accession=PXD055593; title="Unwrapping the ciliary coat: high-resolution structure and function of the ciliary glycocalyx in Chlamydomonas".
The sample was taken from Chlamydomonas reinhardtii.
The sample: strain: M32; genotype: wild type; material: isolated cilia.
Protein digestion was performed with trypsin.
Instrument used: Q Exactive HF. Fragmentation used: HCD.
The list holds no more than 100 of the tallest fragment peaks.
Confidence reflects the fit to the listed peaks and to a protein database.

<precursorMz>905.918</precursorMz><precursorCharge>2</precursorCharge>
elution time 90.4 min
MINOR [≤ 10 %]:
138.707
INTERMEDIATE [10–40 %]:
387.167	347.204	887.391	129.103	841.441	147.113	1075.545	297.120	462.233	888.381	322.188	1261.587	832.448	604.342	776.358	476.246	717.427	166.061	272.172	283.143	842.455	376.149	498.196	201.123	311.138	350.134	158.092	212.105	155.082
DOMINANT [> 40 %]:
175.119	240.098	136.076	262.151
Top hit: [Gln->pyro-Glu]-QQFYADNEDIKEATR [almost certain, 99%]
Mods: cyclisation to pyroglutamate on the N-terminus
What each peak is: 175.12: y_1, 240.10: b_2, 136.08: imm. Y, 387.17: b_3, 347.20: y_3, 1075.55: y_9, 832.45: y_7, 604.34: y_5, 476.25: y_4, 717.43: y_6, 283.14: int(FY-CO), 311.14: int(FY), 350.13: int(YAD), 158.09: y_1-NH3, 212.11: a_2